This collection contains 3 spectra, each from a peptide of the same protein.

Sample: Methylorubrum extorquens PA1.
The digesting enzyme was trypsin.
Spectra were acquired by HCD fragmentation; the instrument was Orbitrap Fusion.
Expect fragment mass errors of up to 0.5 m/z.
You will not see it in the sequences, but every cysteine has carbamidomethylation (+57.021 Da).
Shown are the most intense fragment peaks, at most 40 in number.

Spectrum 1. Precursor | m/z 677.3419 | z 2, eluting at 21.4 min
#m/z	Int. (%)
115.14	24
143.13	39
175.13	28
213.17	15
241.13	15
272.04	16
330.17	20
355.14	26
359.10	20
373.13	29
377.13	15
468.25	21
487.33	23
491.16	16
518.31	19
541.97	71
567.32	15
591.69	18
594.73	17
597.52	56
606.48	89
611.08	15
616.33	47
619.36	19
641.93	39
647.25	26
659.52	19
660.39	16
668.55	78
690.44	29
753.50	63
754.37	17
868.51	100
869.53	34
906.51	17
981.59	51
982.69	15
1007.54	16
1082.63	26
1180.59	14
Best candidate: AAETIDHEQALR
Conf.: secure
Runners-up: none
Fragment annotation: 868.51 is y7 | 606.48 is y10(2+) | 668.55 is precursor-H2O(2+) | 541.97 is y9(2+) | 753.50 is y6 | 597.52 is y10-H2O(2+) | 981.59 is y8 | 616.33 is y5 | 641.93 is y11(2+) | 143.13 is b2 | 869.53 is y7+i | 373.13 is b4 | 175.13 is y1 | 1082.63 is y9 | 355.14 is b4-H2O | 115.14 is a2 | 487.33 is y4 | 468.25 is b5-H2O | 754.37 is y6+i | 272.04 is b3 | 982.69 is y8+i

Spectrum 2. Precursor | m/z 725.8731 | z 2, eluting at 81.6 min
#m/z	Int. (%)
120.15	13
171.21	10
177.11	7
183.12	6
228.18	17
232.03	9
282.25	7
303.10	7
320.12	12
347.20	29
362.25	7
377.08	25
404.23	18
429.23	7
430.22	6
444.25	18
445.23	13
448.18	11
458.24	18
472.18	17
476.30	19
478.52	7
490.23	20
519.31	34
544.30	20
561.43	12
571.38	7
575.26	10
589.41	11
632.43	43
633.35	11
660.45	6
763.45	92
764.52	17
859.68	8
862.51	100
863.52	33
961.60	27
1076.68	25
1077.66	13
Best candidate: LGGFDVVMLDTAGR
Conf.: secure
Runners-up: none
Fragment annotation: 862.51 is y8 | 763.45 is y7 | 632.43 is y6 | 519.31 is y5 | 863.52 is y8+i | 347.20 is a4 | 961.60 is y9 | 1076.68 is y10 | 490.23 is b5 | 404.23 is y4 | 472.18 is b5-H2O or y9-H2O(2+) | 764.52 is y7+i | 228.18 is b3 | 1077.66 is y10+i | 120.15 is immonium F | 561.43 is a6 | 589.41 is b6 | 633.35 is y6+i | 171.21 is b2 | 571.38 is b6-H2O | 303.10 is y3

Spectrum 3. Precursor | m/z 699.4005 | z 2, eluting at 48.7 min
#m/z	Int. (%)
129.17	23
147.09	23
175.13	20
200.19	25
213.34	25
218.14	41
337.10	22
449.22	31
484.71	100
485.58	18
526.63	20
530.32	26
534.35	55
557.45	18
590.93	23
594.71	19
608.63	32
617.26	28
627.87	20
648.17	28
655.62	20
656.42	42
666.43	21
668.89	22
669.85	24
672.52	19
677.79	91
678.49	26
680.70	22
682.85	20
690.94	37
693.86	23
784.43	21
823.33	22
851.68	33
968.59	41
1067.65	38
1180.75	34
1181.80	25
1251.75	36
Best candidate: RPAAMEQLAVLAK
Conf.: secure
Runners-up: none
Fragment annotation: 534.35 is b10(2+) | 656.42 is b6 | 218.14 is y2 | 968.59 is b9 | 1067.65 is b10 | 1251.75 is b12 | 1180.75 is b11 | 449.22 is b8(2+) | 1181.80 is b11+i | 200.19 is y2-H2O | 129.17 is a1 or y1-H2O | 147.09 is y1 | 590.93 is b11(2+) | 784.43 is b7

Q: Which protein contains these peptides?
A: Signal recognition particle protein (ffh, A0AAX3WKD7).

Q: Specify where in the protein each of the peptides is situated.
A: RPAAMEQLAVLAK (141-153), LGGFDVVMLDTAGR (181-194), AAETIDHEQALR (307-318).

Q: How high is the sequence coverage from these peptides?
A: 39 of 520 residues covered (8%).